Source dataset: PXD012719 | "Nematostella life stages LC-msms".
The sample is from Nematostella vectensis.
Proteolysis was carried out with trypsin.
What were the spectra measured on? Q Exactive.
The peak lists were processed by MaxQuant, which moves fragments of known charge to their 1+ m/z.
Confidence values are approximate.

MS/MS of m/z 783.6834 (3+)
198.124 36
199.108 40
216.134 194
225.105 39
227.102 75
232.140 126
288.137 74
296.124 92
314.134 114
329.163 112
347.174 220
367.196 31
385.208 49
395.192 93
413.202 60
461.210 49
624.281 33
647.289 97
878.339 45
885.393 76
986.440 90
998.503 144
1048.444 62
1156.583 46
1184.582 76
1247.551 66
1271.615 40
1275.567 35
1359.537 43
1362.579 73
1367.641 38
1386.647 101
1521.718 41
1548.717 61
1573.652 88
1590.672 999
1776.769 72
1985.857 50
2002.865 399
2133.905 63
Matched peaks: y(2) = 232.140 | y(4) = 461.210 | y(5) = 647.289 | y(7) = 885.393 | y(8) = 986.440 | y(10) = 1247.551 | y(10)(2+) = 624.281 | y(11) = 1362.579 | y(13) = 1590.672 | y(15) = 1776.769 | y(18) = 2133.905 | b(2) = 216.134 | b(3) = 347.174 | b(17) = 2002.865 | y(13)-NH3 = 1573.652 | b(2)-H2O = 198.124 | b(2)-NH3 = 199.108 | b(3)-H2O = 329.163 | b(17)-NH3 = 1985.857 | int. PE = 227.102 | int. PES-H2O = 296.124 | int. PES = 314.134 | int. PESV = 413.202
Putative peptide: SKMPESVPMDNFTTHWNDGR
Reliability: very strong
Chemical formula: C100H149N29O33S2
Calculated mass: 2348.0314 Da
Precursor error: -1.3 ppm
Share of listed intensity explained: 76%
Bond coverage: 12 of 19
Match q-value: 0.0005
Source protein: Calponin-homology (CH) domain-containing protein (NEMVEDRAFT_v1g239614, A7RNL3)
Location: 498-517
Precursor neutral mass: 2348.028 Da
Residues the ladder does not order: S1-K2, P4-E5, S6-V7, P8-M9, N11-F12, T14-H15, G19-R20